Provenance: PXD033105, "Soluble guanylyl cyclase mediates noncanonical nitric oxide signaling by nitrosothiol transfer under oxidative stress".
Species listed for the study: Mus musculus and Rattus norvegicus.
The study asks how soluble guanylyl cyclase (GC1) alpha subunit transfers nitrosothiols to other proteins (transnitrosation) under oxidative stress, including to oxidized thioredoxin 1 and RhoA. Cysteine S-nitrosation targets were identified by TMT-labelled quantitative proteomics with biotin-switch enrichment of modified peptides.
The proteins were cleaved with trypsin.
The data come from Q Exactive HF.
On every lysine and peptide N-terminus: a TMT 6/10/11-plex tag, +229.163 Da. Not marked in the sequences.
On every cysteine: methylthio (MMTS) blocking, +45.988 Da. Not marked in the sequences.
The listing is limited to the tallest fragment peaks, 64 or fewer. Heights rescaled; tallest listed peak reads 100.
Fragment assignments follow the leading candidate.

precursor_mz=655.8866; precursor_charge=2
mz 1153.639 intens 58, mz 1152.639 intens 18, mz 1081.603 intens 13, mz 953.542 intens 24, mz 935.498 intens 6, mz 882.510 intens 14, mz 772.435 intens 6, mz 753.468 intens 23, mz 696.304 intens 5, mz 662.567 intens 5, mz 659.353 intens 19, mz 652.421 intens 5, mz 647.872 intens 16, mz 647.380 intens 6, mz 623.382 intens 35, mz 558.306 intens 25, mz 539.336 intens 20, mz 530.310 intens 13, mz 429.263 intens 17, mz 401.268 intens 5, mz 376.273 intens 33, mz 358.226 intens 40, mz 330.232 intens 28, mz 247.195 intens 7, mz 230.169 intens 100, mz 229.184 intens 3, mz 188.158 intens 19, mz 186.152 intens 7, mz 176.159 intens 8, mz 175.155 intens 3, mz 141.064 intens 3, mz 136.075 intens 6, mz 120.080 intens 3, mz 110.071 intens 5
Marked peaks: 376.273 y1 +K | 539.336 y2 +Y | 652.421 y3 +L | 753.468 y4 +T | 882.510 y5 +E | 953.542 y6 +A | 358.226 b1 +Q | 429.263 b2 +A | 558.306 b3 +E | 659.353 b4 +T | 772.435 b5 +L | 935.498 b6 +Y | 330.232 a1 | 401.268 a2 | 530.310 a3 | 136.075 imm. Y | 230.169 tag ion
Rank 1: QAETLYK, secure
Mods: only the fixed ones; Share of listed intensity explained: 64%; Backbone bonds with an ion: 6 of 6; Measured neutral mass: 1309.759 Da